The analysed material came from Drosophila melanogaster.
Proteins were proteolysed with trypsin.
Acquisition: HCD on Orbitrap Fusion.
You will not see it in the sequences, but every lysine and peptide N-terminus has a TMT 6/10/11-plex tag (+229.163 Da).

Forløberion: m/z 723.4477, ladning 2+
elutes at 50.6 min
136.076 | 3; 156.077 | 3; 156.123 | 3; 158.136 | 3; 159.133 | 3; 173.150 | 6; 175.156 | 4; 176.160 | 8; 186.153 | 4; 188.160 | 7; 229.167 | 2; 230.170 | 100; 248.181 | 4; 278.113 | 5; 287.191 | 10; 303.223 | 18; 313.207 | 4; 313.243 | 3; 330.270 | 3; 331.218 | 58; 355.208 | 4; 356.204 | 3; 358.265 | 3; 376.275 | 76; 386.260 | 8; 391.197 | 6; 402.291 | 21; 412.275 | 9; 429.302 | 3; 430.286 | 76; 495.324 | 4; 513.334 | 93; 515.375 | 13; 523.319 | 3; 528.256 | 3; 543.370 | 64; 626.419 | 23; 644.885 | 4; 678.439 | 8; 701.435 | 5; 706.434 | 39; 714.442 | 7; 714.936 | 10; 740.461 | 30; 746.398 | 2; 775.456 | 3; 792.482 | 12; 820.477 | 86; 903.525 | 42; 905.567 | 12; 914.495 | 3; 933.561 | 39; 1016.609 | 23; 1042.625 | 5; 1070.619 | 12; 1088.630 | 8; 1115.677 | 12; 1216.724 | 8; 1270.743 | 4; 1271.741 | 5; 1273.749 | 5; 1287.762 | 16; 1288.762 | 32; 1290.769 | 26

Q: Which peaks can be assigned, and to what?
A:
| m/z | ion |
|---|---|
| 376.275 | y1+ +K |
| 513.334 | y2+ +H |
| 626.419 | y3+ +I |
| 740.461 | y4+ +N |
| 903.525 | y5+ +Y |
| 1016.609 | y6+ +I |
| 1115.677 | y7+ +V |
| 331.218 | b1+ +T |
| 430.286 | b2+ +V |
| 543.370 | b3+ +I |
| 706.434 | b4+ +Y |
| 820.477 | b5+ +N |
| 933.561 | b6+ +I |
| 1070.619 | b7+ +H |
| 358.265 | y1-H2O+ |
| 495.324 | y2-H2O+ |
| 412.275 | b2-H2O+ |
| 303.223 | a1+ |
| 402.291 | a2+ |
| 515.375 | a3+ |
| 678.439 | a4+ |
| 792.482 | a5+ |
| 905.567 | a6+ |
| 1042.625 | a7+ |
| 714.442 | precursor-H2O++ |
| 714.936 | precursor-NH3++ |
| 278.113 | int(YN) |
| 391.197 | int(IYN) |
| 528.256 | int(YNIH) |
| 136.076 | imm. Y |
| 230.170 | cleaved tag |

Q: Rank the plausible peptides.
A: TVIYNIHK
Match confidence: 99%
Competing matches: none in contention

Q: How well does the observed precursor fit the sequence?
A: The theoretical m/z is 723.4477, which gives an error of 0.0 ppm.